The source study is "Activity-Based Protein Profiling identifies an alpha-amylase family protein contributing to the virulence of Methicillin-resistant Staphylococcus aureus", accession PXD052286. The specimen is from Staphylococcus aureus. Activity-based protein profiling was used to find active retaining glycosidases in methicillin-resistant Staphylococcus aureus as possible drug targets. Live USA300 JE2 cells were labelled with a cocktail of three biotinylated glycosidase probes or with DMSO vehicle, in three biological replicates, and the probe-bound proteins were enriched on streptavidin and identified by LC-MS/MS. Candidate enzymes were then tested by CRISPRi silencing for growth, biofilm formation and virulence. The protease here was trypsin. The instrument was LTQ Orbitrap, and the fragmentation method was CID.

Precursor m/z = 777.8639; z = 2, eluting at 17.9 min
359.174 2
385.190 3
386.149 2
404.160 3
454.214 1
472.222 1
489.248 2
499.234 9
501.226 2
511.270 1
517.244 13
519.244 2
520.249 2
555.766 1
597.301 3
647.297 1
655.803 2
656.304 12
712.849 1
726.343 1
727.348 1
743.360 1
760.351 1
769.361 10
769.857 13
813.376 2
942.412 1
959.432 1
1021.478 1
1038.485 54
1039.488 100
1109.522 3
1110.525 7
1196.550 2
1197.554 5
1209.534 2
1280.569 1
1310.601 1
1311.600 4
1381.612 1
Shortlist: {"MINSAPQSESYATR": "99%"}
Precursor mass error: -0.7 ppm
Neutral mass: 1553.713 Da
Peak annotations:
b3: 359.174
a5: 489.248
b5-H2O: 499.234
b5: 517.244
y5: 597.301
y12++: 655.803
y6: 726.343
y7: 813.376
y9: 1038.485
y10: 1109.522
y11: 1196.550
y12: 1310.601